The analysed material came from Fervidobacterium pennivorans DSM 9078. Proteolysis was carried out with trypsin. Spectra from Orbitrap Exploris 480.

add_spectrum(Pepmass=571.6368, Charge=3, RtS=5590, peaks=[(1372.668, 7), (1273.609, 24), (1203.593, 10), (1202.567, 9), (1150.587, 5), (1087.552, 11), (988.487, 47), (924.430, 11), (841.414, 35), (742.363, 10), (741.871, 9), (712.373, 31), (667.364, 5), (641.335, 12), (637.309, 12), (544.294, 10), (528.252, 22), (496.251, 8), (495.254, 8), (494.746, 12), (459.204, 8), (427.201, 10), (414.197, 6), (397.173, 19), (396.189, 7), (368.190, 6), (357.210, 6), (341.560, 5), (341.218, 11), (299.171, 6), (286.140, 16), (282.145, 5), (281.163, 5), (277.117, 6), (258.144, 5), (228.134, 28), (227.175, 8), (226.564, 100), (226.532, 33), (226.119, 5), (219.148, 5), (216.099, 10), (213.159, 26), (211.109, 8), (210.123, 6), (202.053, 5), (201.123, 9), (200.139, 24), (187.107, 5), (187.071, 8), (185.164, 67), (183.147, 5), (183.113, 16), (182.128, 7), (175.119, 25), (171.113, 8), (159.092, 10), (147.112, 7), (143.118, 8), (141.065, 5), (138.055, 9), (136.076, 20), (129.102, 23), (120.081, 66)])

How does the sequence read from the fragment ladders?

For precursor m/z 571.6368 and charge 3+: neutral mass 1711.889 Da.

y series, read from the C-terminus, starting from water plus a proton (19.018):
y1 175.119: +156.101 = R
y3 427.201: +252.082 = perhaps D + H (order unknown)
y4 528.252: +101.051 = T
y5 641.335: +113.083 = L/I
y6 712.373: +71.038 = A
y7 841.414: +129.041 = E
y8 988.487: +147.073 = F
y9 1087.552: +99.065 = V
y10 1202.567: +115.015 = D
y11 1273.609: +71.042 = A
y12 1372.668: +99.059 = V
Subtracting the last y ion from MH+: 340.23 = a gap, not read here

The b series goes from the N-terminus, and its starting value is a proton (1.007):
b2 213.159: +212.152 = perhaps L/I + V (order unknown)
b3 341.218: +128.059 = Q

These singly charged ions give only part of the sequence: [gap 212.152]QVADVFEALT[gap 252.082]R. Each L may be isoleucine.

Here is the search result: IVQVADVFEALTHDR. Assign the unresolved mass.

212.152: IV, 212.152 by calculation
252.082: HD, 252.086 by calculation
The peptide's calculated mass is 1711.889 Da.

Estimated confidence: 99%
Peaks accounted for: imm F 120.081 | internal VA-CO 143.118 | internal VA 171.113 | y1+ 175.119 | a2+ 185.164 | internal AD 187.071 | internal VQ-CO 200.139 | b2+ 213.159 | internal VQ 228.134 | internal FE 277.117 | internal VAD 286.140 | internal QVA 299.171 | b3+ 341.218 | internal QVAD 414.197 | y3+ 427.201 | y8++ 494.746 | y4+ 528.252 | y11++ 637.309 | y5+ 641.335 | y6+ 712.373 | y13-H2O++ 741.871 | y13-NH3++ 742.363 | y7+ 841.414 | y8+ 988.487 | y9+ 1087.552 | y10+ 1202.567 | y11+ 1273.609 | y12+ 1372.668